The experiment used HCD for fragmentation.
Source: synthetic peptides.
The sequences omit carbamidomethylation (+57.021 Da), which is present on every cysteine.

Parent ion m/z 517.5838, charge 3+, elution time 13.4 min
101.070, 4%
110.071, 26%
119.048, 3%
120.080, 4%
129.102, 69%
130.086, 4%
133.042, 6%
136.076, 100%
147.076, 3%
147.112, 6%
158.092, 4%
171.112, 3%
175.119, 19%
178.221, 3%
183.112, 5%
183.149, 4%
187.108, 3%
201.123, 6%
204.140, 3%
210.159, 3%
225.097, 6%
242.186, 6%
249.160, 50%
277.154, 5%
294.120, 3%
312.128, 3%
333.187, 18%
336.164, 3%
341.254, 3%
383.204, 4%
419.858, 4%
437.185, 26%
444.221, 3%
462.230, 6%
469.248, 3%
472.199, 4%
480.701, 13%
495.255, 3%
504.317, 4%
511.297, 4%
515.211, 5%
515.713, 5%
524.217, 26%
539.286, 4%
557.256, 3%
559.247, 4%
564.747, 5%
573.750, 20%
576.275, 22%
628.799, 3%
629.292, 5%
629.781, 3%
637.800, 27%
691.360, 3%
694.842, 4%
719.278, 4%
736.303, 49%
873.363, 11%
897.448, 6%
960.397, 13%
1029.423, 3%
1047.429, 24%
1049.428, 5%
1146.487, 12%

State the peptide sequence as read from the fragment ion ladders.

Charge 3+ and m/z 517.5838 put the neutral mass of the precursor at 1549.730 Da.

y series read C-terminus first; origin at water plus a proton (19.018):
y1 175.119: +156.101 = R
y3 333.187: +158.068 = a gap (could be A + S, or G + T, in either order)
y4 462.230: +129.043 = E
y5 576.275: +114.045 = N
y6 736.303: +160.028 = C(+57.02)
y7 873.363: +137.060 = H
y8 960.397: +87.034 = S
y9 1047.429: +87.032 = S
y10 1146.487: +99.058 = V
Difference between MH+ and the last y ion: 404.25 = a gap that this step does not resolve

The b ions, taken from the N-terminus, build up from a proton (1.007):
b2 277.154: +276.147 = a gap (could be L/I + Y, in either order)
b4 504.317: +227.163 = a gap (could be K + V, in either order)

The complement of y 1146.487 lies 128.10 from b 277.154: K

Partial sequence: [276.147]KVSSHCNE[158.068]R.

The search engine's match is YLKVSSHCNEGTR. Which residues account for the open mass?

276.147: YL, 276.147 by calculation
158.068: GT, 158.069 by calculation
Peptide mass: 1549.731 Da (calculated).

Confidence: 0.99
Peak identities: immonium H = 110.07, immonium C(cam) = 133.04, immonium Y = 136.08, y1-NH3 = 158.09, y1 = 175.12, int VS = 187.11, int SH = 225.10, int LK = 242.19, a2 = 249.16, b2 = 277.15, int SSH-H2O = 294.12, int SSH = 312.13, y3 = 333.19, int LKV = 341.25, y7++ = 437.19, y4-H2O = 444.22, y4 = 462.23, y8++ = 480.70, b4 = 504.32, y9-H2O++ = 515.21, y9-H2O++ isotope = 515.71, y9++ = 524.22, y5-NH3 = 559.25, y10-H2O++ = 564.75, y10++ = 573.75, y5 = 576.28, y11-H2O++ = 628.80, b11-H2O++ = 629.29, b11-NH3++ = 629.78, y11++ = 637.80, y6-NH3 = 719.28, y6 = 736.30, y7 = 873.36, y8 = 960.40, y9-H2O = 1029.42, y9 = 1047.43, y10 = 1146.49